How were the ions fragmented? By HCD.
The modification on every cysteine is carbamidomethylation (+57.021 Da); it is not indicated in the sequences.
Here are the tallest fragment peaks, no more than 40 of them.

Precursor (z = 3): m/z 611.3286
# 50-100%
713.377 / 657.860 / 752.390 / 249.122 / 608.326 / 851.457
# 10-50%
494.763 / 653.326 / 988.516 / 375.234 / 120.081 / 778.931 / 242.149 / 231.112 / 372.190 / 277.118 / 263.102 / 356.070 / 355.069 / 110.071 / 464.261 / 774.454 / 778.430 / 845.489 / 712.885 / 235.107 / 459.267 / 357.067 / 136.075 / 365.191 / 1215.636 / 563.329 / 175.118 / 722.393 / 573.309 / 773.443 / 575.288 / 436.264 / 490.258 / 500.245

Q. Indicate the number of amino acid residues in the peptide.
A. 16 residues long.

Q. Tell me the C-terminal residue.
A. Arginine, R.

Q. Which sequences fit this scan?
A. EFLQVGGIHVVYDLSR, probability 99%

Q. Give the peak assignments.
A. 110.07: imm(H), 120.08: imm(F), 136.08: imm(Y), 175.12: y1, 242.15: int(LQ), 249.12: a2, 277.12: b2, 365.19: int(GGIH), 372.19: b3-H2O, 375.23: y3, 490.26: y4, 494.76: y8^2+, 500.25: b4-H2O, 608.33: y11^2+, 653.33: y5, 657.86: y12^2+, 712.89: y13-H2O^2+, 713.38: y13-NH3^2+, 752.39: y6, 778.43: y14^2+, 778.93: y14^2+ M+1, 851.46: y7, 988.52: y8, 1215.64: y11

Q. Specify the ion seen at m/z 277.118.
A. m/z 277.118: b2, the first 2 residues (EF), charge 1+.

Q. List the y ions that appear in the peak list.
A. y1, y3, y4, y5, y6, y7, y8, y11, y12 and y14.

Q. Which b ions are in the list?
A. b2.

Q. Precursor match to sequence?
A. The theoretical m/z is 611.3282, which gives an error of +0.6 ppm.